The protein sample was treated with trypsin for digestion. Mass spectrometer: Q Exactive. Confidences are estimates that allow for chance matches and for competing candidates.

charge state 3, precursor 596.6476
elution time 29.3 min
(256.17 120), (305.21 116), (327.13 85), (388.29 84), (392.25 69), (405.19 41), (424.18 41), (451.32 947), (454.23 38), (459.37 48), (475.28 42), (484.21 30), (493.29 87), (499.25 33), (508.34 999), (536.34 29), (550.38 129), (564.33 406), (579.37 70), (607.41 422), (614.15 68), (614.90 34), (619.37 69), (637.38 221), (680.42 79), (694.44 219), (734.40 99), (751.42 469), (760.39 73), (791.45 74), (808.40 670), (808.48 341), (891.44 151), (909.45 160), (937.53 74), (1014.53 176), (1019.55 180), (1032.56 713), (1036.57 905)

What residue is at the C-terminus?
The residue is lysine (K).

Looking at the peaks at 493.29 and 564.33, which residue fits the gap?
The two peaks differ by 71.04; this matches alanine (A), residue mass 71.04.

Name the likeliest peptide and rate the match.
[TMTpro]-STAEDTQNEGK[TMTpro]
Assignment confidence: high, 99%

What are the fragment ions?
mz,ion
305.21,cleaved tag
392.25,b1
451.32,y1
475.28,b2-H2O
493.29,b2
508.34,y2
536.34,a3
564.33,b3
619.37,y3-H2O
637.38,y3
734.40,y4-NH3
751.42,y4
808.40,b5
891.44,b6-H2O
909.45,b6

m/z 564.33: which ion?
The peak at m/z 564.33 belongs to b3, i.e. the first 3 residues (STA), charge 1+.

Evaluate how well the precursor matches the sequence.
The calculated value is m/z 596.6471, and the resulting error is +0.9 ppm.